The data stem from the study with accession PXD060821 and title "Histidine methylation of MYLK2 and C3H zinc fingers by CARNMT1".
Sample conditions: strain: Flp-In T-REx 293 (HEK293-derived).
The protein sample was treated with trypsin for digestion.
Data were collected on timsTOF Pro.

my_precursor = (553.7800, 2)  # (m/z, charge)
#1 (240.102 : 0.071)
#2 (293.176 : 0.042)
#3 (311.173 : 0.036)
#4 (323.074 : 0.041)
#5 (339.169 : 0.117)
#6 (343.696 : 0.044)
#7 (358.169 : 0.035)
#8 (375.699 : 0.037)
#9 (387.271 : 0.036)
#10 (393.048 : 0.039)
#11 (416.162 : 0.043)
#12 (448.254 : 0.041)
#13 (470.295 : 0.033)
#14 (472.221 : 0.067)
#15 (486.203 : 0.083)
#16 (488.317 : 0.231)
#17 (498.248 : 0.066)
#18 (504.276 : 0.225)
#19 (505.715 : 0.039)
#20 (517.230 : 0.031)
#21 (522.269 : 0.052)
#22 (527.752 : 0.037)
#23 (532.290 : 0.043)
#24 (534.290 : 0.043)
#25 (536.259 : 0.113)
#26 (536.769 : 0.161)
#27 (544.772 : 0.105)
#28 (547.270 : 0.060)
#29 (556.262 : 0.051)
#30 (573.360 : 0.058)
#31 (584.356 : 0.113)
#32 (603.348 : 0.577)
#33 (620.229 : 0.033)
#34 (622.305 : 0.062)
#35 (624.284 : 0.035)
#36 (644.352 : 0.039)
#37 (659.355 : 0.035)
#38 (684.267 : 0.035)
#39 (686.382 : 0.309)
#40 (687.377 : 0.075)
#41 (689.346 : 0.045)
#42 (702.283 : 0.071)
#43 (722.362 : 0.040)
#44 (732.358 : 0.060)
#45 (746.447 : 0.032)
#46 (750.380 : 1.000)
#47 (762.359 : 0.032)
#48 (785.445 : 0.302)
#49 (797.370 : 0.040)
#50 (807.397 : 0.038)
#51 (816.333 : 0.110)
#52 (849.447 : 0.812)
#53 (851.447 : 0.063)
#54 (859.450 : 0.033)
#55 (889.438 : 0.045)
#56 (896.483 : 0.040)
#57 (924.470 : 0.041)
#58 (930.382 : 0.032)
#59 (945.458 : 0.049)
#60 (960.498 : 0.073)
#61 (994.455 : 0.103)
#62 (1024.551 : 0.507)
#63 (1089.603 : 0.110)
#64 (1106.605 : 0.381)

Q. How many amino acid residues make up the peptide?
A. Its length is 9 residues.

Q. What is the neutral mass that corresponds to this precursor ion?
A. By the relation M = (m/z − 1.00728) × 2, M is 1105.545 Da.

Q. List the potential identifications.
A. EQVM(ox)DTLVR [firm, 99%]

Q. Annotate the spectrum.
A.
* 750.380 = y6+
* 849.447 = y7+
* 603.348 = y5+
* 686.382 = y6-CH4SO+
* 785.445 = y7-CH4SO+
* 488.317 = y4+
* 339.169 = b3-H2O+
* 816.333 = b7-NH3+
* 544.772 = p-H2O++
* 486.203 = b4-H2O+
* 240.102 = b2-H2O+
* 702.283 = b6-H2O+
* 343.696 = y6-CH4SO++
* 293.176 = y5-H2O++
* 375.699 = y6++
* 387.271 = y3+

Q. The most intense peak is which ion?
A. You are looking at y6+ at m/z 750.380, which corresponds to the last 6 residues (MDTLVR), charge 1+.

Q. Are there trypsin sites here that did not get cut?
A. There are none.

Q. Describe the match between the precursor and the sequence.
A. Referenced to the computed m/z of 553.7792, the error is +1.5 ppm.